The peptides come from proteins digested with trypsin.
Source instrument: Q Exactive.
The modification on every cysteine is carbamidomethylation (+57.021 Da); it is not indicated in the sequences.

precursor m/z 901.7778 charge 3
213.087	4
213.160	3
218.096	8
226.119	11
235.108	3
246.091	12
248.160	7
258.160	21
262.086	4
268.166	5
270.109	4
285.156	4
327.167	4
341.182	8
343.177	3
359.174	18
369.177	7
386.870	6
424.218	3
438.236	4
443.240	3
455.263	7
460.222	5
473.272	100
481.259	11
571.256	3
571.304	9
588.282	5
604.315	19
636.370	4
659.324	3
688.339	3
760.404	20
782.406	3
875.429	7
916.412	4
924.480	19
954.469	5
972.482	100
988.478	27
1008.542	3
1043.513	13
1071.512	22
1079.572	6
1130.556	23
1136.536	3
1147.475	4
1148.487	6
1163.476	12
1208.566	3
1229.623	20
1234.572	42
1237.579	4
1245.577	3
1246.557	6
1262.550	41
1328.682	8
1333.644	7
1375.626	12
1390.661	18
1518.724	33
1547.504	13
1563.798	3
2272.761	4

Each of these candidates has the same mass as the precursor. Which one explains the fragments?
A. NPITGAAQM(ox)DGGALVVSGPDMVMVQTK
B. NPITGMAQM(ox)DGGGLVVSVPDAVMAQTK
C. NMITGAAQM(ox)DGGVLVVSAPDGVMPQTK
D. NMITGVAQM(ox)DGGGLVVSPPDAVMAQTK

NMITGAAQM(ox)DGGVLVVSAPDGVMPQTK (C). The b and y ions that match come to 1 for A, 1 for B, 18 for C and 5 for D.

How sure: confident, 99%
Peak labels: 972.48 y9 | 473.27 y4 | 1262.55 b13 | 1130.56 y11 | 760.40 y7 | 1229.62 y12 | 604.32 y5 | 359.17 b3 | 1043.51 y10 | 1375.63 b14 | 246.09 b2 | 1163.48 b12 | 226.12 int(PQ) | 218.10 a2 | 1328.68 y13 | 875.43 y8 | 369.18 int(PDGV) | 248.16 y2 | 455.26 y4-H2O | 588.28 b6 | 954.47 y9-H2O | 460.22 b4 | 327.17 int(PQT) | 270.11 int(PDG) | 213.09 int(PD) | 916.41 b9-H2O | 213.16 int(VL) | 571.26 b6-NH3 | 659.32 b7